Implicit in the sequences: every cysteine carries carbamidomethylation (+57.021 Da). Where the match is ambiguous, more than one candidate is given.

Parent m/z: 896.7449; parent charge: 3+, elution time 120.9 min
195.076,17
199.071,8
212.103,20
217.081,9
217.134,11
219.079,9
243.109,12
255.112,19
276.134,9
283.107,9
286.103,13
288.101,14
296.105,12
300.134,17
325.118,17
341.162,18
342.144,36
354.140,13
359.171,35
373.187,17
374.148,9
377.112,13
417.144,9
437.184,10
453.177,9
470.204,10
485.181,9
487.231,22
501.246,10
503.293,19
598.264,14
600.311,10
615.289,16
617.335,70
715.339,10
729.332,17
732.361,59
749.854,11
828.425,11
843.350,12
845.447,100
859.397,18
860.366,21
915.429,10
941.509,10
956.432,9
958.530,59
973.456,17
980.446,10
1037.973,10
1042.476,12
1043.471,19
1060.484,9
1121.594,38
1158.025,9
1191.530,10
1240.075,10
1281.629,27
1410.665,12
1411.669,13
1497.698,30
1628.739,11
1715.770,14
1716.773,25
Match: NPFQQNMLSMSECYILDNGGNKK
Match confidence: very high
Modified residues: only the fixed ones; Formula: C113H178N32O38S3; Mass error: -0.5 ppm; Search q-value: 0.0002; Source protein: Scinderin like a (scinla, A0A671V506); Organism: Sparus aurata; Measured neutral mass: 2687.213 Da; Order not fixed by the main ion series: N1-P2, G19-K23
Ion assignments:
195.076 b2-17
199.071 internal-SE-18
212.103 b2
217.081 internal-SE
219.079 internal-SM
243.109 internal-QN
276.134 internal-FQ
341.162 b3-18
342.144 b3-17
359.171 b3
373.187 internal-PFQ
374.148 internal-QNM
377.112 internal-SEC
437.184 internal-CYI
470.204 b4-17
487.231 b4
501.246 internal-PFQQ
503.293 y5
598.264 b5-17
600.311 y6-17
615.289 b5
617.335 y6
715.339 y7-17
729.332 b6
732.361 y7
828.425 y8-17
843.350 b7-17
845.447 y8
860.366 b7
941.509 y9-17
956.432 b8-17
958.530 y9
973.456 b8
980.446 y17^2
1042.476 b9-18
1060.484 b9
1121.594 y10
1191.530 b10
1281.629 y11
1410.665 y12
1411.669 y12 isotope
1497.698 y13
1628.739 y14
1715.770 y15
1716.773 y15 isotope

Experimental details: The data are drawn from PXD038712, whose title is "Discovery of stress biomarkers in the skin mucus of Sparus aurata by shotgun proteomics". Organism(s): Sparus aurata. Experimental condition: material: skin mucus; treatment: hypoxia. The proteins were cleaved with trypsin. Acquisition was done on Q Exactive.